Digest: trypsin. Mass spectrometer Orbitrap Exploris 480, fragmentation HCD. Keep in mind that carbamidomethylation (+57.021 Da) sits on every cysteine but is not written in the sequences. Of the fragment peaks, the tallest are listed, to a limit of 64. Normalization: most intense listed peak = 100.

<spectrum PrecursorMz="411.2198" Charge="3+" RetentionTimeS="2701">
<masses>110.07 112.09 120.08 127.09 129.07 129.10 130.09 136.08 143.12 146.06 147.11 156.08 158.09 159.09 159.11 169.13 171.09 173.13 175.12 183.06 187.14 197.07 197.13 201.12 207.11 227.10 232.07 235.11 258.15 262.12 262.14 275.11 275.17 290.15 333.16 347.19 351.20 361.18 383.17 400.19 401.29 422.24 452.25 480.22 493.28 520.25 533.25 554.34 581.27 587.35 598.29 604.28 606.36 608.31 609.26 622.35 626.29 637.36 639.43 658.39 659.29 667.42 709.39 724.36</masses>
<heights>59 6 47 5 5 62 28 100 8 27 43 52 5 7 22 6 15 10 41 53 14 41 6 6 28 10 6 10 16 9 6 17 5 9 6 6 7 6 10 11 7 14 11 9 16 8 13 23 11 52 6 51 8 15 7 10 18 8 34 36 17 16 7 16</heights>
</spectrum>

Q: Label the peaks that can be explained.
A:
y1 +K 147.11
y2 +Q 275.17
y3 +F 422.24
y4 +A 493.28
y5 +L 606.36
b3 +QRD 400.19
b5 +PE 626.29
y1-H2O 129.10
y1-NH3 130.09
y2-NH3 258.15
b3-NH3 383.17
b4-NH3 480.22
b6-H2O 2+ 361.18
a5 598.29
imm(R-NH3) 112.09
imm(F) 120.08

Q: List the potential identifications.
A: QRDPELAFQK [99%]
Likely also present: NSGLTGFK, 2+, precursor 412.22. Ions: y3 351.20, y4 452.25, y6 622.35, y7 709.39